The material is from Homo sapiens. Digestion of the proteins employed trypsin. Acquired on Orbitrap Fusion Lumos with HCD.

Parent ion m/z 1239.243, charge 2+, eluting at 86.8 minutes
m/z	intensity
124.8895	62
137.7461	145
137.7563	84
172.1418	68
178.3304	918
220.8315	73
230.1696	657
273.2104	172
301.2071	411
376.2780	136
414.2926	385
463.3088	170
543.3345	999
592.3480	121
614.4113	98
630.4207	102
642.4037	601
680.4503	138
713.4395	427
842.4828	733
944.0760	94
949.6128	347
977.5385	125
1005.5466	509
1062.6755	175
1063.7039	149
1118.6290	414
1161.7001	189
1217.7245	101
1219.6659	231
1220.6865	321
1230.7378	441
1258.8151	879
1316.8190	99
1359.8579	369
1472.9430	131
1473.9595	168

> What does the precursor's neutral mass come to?
First m/z − 1.00728, then × 2: 2476.471 Da.

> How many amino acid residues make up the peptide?
Residue count: 16.

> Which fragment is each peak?
y1 +K(tmt) = 376.2780 | y2 +S = 463.3088 | y3 +E = 592.3480 | y4 +K(tmt) = 949.6128 | y7 +PVL = 1258.8151 | y8 +T = 1359.8579 | y9 +L = 1472.9430 | b1 +(tmt)-A = 301.2071 | b2 +L = 414.2926 | b3 +E = 543.3345 | b4 +V = 642.4037 | b5 +A = 713.4395 | b6 +E = 842.4828 | b7 +Y = 1005.5466 | b8 +L = 1118.6290 | b9 +T = 1219.6659 | a1 = 273.2104 | a4 = 614.4113 | precursor-17^2 = 1230.7378 | cleaved tag = 230.1696

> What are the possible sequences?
{"(tmt)-ALEVAEYLTPVLK(tmt)ESK(tmt)": 0.99}

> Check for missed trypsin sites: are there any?
No cut occurred after K13, so the count is 1.

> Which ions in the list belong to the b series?
b1, b2, b3, b4, b5, b6, b7, b8 and b9.

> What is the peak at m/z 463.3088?
The ion y2 accounts for m/z 463.3088: the last 2 residues (SK), charge 1+.